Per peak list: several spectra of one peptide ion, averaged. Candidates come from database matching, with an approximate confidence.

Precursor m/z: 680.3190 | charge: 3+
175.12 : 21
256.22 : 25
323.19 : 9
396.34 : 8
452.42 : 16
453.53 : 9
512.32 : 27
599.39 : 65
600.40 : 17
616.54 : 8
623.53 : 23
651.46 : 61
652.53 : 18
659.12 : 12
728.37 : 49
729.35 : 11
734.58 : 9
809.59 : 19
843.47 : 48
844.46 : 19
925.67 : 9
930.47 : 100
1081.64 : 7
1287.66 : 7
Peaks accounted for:
mz,ion
175.12,y1
512.32,y4
599.39,y5
728.37,y6
843.47,y7
930.47,y8
1287.66,y12
256.22,b2
452.42,b4
651.46,b7
809.59,b9
734.58,b8-H2O
396.34,b9-H2O^2
623.53,a7
1081.64,a12
600.40,y5 iso1
652.53,b7 iso1
729.35,y6 iso1
844.46,y7 iso1
Top candidate: VRPVAGATGDGQSDESSSYR [99%]
Modifications: none
Calculated mass: 2037.9352 Da

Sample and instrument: Derived from Zea mays. Fragmentation by HCD. Low-resolution MS/MS; allow 0.5 m/z on fragment masses.